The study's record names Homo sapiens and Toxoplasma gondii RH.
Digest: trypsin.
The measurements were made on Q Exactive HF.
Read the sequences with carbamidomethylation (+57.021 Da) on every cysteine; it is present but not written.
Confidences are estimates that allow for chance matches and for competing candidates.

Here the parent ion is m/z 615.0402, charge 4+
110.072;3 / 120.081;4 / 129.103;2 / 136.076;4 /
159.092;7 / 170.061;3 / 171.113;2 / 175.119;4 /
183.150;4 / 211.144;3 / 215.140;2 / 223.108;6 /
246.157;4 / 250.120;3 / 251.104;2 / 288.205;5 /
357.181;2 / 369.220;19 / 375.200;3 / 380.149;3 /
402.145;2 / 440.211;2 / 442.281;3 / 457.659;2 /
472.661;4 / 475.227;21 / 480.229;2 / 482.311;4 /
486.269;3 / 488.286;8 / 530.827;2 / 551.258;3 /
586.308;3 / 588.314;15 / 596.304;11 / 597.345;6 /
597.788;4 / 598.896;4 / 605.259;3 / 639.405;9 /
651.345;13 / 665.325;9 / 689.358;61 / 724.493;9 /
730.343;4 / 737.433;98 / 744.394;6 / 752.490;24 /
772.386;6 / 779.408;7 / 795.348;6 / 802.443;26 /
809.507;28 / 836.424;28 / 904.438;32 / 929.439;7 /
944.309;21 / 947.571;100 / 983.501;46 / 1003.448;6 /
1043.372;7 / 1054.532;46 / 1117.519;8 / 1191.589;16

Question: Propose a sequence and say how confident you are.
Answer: WNYWGGHLDHHAFGQYLEAR 99%

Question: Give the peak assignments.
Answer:
ion	m/z
imm(H)	110.072
imm(F)	120.081
imm(Y)	136.076
imm(W)	159.092
y1	175.119
y2	246.157
y3	375.200
y4	488.286
y10(2+)	596.304
y5	651.345
y17(3+)	665.325
y6	779.408
y7	836.424
y16(2+)	904.438
y8	983.501
y9	1054.532
y10	1191.589

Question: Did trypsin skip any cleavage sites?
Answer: No missed cleavages.

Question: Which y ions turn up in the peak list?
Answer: y1, y2, y3, y4, y5, y6, y7, y8, y9, y10, y16 and y17.